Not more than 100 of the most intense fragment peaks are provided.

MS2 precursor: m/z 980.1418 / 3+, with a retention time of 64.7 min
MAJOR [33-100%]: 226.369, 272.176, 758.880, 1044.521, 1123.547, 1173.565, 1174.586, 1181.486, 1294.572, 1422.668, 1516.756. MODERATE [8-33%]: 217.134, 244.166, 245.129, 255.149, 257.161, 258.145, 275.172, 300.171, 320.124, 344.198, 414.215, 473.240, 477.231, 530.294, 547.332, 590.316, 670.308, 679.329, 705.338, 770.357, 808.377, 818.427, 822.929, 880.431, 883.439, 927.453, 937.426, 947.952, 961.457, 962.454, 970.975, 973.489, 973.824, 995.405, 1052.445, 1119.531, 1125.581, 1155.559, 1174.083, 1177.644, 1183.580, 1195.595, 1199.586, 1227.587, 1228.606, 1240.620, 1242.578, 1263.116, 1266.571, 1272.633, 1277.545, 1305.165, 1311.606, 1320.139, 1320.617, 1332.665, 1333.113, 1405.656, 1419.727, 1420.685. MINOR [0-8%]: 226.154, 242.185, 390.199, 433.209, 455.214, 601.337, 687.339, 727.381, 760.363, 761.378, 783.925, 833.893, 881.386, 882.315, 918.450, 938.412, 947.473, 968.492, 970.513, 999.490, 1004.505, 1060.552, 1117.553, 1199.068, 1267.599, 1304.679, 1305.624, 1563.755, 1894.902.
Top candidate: WINAGHEEDELKPFVEPELDISDQK, 99%
Molecular formula: C131H196N32O45 | Error: +0.1 ppm | Bonds covered: 22 of 24 | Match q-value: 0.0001 | Protein match: MAP/microtubule affinity-regulating kinase 3 (MARK3, P27448) | Protein positions: 306-330 | Taxon: Homo sapiens
Peak assignments:
m/z 217.134: int(PF-28)
m/z 226.154: int(KP)
m/z 242.185: int(LK)
m/z 245.129: int(PF)
m/z 257.161: y2-18
m/z 258.145: y2-17
m/z 272.176: a2
m/z 275.172: y2
m/z 300.171: b2
m/z 344.198: int(PFV)
m/z 390.199: y3
m/z 414.215: b3
m/z 455.214: int(VEPE)
m/z 473.240: int(PFVE)
m/z 477.231: y4
m/z 590.316: y5
m/z 679.329: b6
m/z 687.339: y6-18
m/z 705.338: y6
m/z 758.880: y13^2+
m/z 760.363: b13^2+
m/z 808.377: b7
m/z 818.427: y7
m/z 822.929: y14^2+
m/z 833.893: b14^2+
m/z 883.439: b15^2+
m/z 937.426: b8
m/z 947.473: y8
m/z 947.952: b16^2+
m/z 1044.521: y9
m/z 1052.445: b9
m/z 1117.553: b19^2+
m/z 1155.559: y10-18
m/z 1173.565: y10
m/z 1181.486: b10
m/z 1199.068: y20^2+
m/z 1227.587: y21^2+
m/z 1263.116: y22^2+
m/z 1266.571: a11
m/z 1272.633: y11
m/z 1277.545: b11-17
m/z 1294.572: b11
m/z 1311.606: y23-17^2+
m/z 1320.139: y23^2+
m/z 1422.668: b12
m/z 1516.756: y13
m/z 1894.902: b16

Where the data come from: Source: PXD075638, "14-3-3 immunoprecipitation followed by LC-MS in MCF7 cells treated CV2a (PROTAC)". The sample was obtained from Homo sapiens. Recorded for this sample: strain: MCF7; material: cells; extract: pan-14-3-3 immunoprecipitation. Digestion enzyme: trypsin. Tandem mass spectra were obtained on Orbitrap Exploris 480 by means of HCD fragmentation.